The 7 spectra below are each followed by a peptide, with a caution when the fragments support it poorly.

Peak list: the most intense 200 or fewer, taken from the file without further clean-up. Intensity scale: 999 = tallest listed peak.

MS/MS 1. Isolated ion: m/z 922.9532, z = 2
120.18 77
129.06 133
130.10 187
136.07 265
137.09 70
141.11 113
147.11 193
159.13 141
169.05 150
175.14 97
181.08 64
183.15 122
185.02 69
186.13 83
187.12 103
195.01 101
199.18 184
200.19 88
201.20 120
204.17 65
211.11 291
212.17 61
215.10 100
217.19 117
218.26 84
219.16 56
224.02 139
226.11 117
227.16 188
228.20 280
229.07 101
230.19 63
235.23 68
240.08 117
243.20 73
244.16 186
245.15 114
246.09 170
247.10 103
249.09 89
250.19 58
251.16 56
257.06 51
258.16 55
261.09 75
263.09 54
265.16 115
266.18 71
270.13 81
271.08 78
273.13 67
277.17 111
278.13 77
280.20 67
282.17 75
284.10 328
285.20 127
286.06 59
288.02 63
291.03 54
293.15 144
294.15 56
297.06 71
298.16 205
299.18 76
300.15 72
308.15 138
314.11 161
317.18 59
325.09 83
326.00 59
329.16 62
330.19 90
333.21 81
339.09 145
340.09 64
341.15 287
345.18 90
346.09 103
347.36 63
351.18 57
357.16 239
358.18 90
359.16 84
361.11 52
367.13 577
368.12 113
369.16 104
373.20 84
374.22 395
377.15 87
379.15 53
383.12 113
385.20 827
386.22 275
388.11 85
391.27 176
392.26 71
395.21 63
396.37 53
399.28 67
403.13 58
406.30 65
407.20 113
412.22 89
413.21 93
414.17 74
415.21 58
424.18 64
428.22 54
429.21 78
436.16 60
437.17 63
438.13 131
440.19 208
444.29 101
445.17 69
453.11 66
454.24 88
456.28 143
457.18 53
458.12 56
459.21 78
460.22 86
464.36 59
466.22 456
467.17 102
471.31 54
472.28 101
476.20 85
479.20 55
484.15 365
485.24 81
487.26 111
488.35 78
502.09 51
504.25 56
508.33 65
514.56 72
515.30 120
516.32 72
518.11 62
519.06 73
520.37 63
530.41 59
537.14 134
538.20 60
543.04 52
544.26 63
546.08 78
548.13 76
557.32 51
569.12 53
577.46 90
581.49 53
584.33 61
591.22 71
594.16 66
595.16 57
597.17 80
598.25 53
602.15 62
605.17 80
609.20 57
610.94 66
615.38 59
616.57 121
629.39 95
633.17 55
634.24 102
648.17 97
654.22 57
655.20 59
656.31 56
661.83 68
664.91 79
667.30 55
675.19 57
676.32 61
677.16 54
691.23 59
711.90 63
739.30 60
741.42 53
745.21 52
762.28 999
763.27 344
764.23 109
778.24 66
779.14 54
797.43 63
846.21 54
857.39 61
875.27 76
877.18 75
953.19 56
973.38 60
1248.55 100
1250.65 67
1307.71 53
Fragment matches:
- 147.11: y1 +K
- 246.09: y2 +V
- 374.22: y3 +K
- 634.24: y5 +PY
- 762.28: y6 +K
- 277.17: b2 +EM[Oxidation]
- 440.19: b3 +Y
- 129.06: y1-H2O
- 357.16: y3-NH3
- 1307.71: y11-H3PO4
- 249.09: a2
- 136.07: imm. Y
- 763.27: y6 isotope
Top hit: EM[Oxidation]YS[Phospho]YSILKPYKVK
Assignment confidence: 50%
Other possibilities: EM[Oxidation]YSYS[Phospho]ILKPYKVK (prob. 40%); EM[Oxidation]YSY[Phospho]SILKPYKVK (prob. 10%)

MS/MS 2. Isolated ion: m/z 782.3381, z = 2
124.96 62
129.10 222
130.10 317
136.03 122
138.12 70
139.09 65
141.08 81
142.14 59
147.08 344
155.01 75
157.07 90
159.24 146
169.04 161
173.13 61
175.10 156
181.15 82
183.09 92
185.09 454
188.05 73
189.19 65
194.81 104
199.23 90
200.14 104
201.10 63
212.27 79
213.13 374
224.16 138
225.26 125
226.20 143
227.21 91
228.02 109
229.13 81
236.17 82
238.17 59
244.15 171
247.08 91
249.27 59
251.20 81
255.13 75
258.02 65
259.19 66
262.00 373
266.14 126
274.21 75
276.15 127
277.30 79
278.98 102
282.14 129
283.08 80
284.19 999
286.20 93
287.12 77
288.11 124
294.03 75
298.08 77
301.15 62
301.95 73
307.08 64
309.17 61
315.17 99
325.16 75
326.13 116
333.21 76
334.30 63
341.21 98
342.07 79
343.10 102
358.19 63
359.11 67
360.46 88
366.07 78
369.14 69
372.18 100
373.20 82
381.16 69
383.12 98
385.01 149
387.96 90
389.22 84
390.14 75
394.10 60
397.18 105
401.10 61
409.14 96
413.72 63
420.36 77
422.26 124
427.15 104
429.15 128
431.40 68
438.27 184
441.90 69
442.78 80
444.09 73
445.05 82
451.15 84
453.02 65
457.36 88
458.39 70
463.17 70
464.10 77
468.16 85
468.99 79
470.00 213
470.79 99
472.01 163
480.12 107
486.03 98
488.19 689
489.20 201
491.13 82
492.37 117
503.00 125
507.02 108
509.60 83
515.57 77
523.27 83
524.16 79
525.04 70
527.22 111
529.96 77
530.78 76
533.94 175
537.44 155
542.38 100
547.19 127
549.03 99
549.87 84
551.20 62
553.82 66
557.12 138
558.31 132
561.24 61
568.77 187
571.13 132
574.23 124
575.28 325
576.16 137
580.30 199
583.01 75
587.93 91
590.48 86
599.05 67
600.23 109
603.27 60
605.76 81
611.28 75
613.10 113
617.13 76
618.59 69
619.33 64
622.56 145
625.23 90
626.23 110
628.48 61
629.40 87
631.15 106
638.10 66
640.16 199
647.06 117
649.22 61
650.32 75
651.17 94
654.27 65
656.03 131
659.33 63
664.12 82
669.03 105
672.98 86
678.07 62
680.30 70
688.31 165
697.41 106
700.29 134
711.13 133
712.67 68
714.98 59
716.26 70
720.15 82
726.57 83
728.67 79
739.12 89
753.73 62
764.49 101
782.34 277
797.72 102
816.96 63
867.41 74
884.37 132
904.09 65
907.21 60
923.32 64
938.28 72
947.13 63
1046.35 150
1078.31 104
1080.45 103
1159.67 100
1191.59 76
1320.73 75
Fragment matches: -
Top hit: unassigned

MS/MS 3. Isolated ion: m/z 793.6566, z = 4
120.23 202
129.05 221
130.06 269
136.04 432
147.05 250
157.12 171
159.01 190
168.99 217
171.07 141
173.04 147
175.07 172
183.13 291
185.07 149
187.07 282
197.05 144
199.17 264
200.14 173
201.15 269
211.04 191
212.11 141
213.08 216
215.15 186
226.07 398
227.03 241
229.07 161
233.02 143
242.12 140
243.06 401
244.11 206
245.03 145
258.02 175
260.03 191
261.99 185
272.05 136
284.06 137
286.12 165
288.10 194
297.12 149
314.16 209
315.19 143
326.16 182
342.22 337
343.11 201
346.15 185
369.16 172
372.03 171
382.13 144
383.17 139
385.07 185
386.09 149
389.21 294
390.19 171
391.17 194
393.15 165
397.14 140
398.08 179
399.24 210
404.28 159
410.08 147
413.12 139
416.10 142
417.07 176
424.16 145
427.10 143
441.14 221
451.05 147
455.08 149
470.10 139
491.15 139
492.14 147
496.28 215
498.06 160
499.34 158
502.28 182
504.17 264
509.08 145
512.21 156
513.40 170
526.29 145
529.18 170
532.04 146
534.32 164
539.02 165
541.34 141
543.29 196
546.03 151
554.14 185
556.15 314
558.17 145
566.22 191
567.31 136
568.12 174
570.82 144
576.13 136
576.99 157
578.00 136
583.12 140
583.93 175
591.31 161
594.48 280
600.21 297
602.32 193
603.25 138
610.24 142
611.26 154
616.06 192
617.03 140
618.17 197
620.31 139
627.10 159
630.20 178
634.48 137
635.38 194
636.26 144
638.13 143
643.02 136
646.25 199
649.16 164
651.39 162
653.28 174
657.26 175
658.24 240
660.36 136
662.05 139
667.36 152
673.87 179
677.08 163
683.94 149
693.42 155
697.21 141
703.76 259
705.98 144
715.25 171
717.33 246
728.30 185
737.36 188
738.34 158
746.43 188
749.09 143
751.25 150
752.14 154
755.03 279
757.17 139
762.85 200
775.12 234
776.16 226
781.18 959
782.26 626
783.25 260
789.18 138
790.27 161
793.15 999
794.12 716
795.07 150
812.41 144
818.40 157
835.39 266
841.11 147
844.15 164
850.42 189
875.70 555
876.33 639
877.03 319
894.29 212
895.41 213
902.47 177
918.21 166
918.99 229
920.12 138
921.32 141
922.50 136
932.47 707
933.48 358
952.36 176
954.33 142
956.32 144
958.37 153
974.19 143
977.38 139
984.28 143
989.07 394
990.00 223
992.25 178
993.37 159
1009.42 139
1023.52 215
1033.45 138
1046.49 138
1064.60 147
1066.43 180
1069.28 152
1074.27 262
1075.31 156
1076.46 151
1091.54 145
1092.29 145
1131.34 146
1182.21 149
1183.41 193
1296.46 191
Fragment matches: -
Top hit: no peptide assigned

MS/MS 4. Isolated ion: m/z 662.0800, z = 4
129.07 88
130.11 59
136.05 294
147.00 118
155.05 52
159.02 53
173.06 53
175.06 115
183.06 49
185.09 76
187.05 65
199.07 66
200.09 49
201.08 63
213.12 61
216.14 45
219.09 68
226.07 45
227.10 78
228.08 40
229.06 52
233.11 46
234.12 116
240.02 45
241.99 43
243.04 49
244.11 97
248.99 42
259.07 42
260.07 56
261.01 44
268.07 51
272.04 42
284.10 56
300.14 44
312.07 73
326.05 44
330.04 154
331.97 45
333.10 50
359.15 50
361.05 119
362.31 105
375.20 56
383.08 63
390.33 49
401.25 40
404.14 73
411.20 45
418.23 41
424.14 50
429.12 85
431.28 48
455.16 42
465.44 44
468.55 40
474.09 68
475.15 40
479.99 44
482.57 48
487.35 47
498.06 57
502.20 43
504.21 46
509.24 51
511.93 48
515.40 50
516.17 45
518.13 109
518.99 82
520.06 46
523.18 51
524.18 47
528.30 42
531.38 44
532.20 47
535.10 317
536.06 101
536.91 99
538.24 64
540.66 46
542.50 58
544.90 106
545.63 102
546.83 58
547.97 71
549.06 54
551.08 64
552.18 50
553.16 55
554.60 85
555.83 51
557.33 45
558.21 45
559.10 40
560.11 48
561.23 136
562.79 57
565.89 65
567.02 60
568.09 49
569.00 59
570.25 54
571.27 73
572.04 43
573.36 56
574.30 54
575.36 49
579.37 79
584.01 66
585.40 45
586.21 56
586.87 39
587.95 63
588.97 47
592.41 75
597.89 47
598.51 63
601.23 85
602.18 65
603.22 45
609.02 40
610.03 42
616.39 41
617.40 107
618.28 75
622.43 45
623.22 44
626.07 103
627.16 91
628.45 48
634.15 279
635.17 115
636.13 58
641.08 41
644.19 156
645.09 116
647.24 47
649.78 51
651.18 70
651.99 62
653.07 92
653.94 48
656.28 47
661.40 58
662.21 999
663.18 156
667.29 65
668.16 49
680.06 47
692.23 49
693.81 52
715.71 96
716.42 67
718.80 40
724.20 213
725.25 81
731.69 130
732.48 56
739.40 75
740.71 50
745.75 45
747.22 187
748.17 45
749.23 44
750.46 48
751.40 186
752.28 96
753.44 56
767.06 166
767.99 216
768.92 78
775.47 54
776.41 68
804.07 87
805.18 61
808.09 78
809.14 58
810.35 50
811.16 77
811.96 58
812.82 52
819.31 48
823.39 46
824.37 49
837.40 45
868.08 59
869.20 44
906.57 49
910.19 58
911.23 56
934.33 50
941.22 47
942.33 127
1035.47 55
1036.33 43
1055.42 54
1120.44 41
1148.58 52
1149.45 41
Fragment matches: -
Top hit: unknown

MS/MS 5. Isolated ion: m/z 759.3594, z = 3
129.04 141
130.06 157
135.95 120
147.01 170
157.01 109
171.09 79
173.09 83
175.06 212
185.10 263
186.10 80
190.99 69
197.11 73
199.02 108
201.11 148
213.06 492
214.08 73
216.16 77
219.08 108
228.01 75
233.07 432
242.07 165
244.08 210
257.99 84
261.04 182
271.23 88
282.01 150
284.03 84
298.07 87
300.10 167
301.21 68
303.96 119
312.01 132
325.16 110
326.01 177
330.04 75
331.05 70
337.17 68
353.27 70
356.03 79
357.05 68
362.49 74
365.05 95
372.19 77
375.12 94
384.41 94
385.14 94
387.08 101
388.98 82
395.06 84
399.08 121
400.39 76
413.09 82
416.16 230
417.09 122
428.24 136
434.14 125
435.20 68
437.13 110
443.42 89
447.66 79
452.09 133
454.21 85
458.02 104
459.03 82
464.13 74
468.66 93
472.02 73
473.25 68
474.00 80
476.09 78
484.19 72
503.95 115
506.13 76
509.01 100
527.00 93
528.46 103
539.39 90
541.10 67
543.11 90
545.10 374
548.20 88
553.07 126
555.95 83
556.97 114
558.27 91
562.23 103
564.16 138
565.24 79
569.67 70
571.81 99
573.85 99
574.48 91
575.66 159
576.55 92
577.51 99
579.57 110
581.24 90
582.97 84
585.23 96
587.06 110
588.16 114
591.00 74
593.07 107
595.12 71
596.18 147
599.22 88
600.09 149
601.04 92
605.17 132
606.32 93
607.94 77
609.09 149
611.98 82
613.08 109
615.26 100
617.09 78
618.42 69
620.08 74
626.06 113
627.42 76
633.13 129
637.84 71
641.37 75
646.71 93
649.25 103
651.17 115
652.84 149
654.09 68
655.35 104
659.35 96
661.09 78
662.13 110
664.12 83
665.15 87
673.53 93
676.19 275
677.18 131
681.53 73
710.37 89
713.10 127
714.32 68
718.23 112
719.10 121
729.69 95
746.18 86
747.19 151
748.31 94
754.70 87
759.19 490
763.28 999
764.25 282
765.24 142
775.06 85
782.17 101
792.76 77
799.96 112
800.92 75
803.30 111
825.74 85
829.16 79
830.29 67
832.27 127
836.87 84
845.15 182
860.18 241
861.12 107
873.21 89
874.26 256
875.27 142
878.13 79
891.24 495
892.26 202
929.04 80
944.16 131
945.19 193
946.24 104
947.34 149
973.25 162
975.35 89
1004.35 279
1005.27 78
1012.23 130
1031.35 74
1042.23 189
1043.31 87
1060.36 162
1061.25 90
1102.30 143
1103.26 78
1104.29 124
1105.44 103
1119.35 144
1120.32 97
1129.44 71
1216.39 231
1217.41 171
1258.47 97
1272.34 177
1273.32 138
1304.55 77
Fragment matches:
- 175.06: y1 +R
- 605.17: y5
- 676.19: y6 +A
- 1060.36: y10
- 799.96: y14++
- 201.11: b2 +SI
- 564.16: b5 +FSE
- 845.15: b7 +NS[Phospho]
- 545.10: b9++ +NE
- 1216.39: b10 +K
- 330.04: b3-H2O
- 659.35: y12++ or y6-NH3
- 747.19: y7 or b7-H3PO4
- 677.18: y6 isotope
- 1061.25: y10 isotope
- 1217.41: b10 isotope
Top hit: SIFSENS[Phospho]NEKNAQAALLTCR
Assignment confidence: 70%
Other possibilities: SIFS[Phospho]ENSNEKNAQAALLTCR (prob. 25%)

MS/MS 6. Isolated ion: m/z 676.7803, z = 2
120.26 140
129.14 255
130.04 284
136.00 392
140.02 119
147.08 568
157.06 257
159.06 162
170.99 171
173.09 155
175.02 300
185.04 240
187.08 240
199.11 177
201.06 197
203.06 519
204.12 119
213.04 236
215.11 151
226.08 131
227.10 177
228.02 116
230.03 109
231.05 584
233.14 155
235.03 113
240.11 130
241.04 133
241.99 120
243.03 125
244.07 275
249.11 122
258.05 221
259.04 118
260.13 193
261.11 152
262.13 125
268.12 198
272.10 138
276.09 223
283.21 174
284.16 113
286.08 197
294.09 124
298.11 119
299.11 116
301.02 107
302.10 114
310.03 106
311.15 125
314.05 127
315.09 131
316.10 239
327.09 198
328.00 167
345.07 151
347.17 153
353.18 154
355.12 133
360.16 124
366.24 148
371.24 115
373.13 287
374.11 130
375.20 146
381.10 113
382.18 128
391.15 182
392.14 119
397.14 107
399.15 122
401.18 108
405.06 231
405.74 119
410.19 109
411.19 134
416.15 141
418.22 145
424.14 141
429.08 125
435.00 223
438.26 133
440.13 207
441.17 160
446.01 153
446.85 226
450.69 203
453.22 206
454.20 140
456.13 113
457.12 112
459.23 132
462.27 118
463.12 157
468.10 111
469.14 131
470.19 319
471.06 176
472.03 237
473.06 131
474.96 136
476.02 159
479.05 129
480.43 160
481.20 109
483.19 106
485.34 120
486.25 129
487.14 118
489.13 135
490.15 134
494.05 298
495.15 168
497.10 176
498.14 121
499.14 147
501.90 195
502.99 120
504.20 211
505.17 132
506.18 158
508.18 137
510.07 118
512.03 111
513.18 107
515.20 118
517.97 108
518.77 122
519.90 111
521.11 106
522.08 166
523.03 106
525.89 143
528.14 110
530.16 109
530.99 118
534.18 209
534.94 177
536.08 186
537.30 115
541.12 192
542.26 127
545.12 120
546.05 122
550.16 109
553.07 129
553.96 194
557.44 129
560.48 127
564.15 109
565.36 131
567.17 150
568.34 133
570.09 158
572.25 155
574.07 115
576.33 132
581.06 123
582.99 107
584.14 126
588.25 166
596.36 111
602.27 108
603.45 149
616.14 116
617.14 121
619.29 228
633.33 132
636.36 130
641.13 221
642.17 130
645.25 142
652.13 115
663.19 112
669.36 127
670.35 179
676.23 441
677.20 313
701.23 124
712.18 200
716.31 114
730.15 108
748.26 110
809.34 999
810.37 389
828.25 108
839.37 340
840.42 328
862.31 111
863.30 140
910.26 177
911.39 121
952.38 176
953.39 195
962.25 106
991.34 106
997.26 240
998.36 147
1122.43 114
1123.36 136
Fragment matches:
- 347.17: y3 +AEK
- 809.34: y7
- 175.02: b2 +CA
- 157.06: b2-H2O
- 345.07: b4-H2O
- 147.08: y1 or a2
- 258.05: b3-H2O or y2-H2O
- 276.09: b3 or y2
- 641.13: b6 or y5
- 712.18: b7 or y6
- 810.37: y7 isotope
Top hit: CATST[Phospho]PAFFAEK
Assignment confidence: 45%
Other possibilities: CATS[Phospho]TPAFFAEK (prob. 40%); CAT[Phospho]STPAFFAEK (prob. 15%)

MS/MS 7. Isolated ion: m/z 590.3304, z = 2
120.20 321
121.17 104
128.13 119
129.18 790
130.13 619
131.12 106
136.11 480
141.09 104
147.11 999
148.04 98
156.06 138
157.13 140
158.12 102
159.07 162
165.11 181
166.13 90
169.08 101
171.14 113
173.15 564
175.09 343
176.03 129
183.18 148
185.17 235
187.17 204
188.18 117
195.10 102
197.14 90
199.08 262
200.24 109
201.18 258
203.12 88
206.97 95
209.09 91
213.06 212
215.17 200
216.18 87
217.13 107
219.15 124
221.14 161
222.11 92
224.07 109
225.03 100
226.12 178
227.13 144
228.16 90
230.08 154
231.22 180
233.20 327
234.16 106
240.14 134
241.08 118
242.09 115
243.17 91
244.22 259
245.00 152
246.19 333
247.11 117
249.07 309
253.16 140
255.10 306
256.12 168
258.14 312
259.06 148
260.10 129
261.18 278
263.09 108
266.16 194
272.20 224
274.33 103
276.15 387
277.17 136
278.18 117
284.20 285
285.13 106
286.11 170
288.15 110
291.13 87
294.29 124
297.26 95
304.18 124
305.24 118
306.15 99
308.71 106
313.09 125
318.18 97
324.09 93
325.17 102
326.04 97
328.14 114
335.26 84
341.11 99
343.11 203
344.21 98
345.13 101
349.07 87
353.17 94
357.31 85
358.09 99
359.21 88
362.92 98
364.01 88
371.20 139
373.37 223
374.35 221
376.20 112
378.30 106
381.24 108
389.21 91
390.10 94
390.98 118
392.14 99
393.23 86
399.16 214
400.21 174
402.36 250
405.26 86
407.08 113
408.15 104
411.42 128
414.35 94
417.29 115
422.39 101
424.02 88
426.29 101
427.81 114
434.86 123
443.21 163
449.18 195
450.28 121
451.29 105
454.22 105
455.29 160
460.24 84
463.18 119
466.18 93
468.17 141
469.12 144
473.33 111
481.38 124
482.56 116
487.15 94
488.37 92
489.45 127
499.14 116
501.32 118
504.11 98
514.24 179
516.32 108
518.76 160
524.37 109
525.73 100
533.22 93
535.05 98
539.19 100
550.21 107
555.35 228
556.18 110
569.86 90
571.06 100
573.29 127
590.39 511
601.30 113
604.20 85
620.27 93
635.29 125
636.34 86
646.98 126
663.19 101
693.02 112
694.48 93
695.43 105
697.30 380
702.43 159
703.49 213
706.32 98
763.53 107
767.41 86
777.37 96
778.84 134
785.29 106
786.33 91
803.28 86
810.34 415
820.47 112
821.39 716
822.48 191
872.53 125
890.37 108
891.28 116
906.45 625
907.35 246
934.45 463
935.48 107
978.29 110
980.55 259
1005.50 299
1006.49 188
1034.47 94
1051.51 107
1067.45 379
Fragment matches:
- 147.11: y1 +K
- 246.19: y2 +V
- 341.11: b3 +K[Acetyl]AV
- 934.45: b8
- 129.18: y1-H2O
- 443.21: y4-H3PO4
- 324.09: b3-NH3
Top hit: K[Acetyl]AVAKVS[Phospho]QVK
Assignment confidence: 40%
Other possibilities: KAVAK[Acetyl]VS[Phospho]QVK (prob. 5%); EEPLPSRVPR (prob. 5%); another sequence or form (prob. 50%)

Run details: The material is from Mus musculus. The mass spectrometer used for acquisition was Orbitrap Fusion Lumos. Fragment tolerance: 0.5 m/z.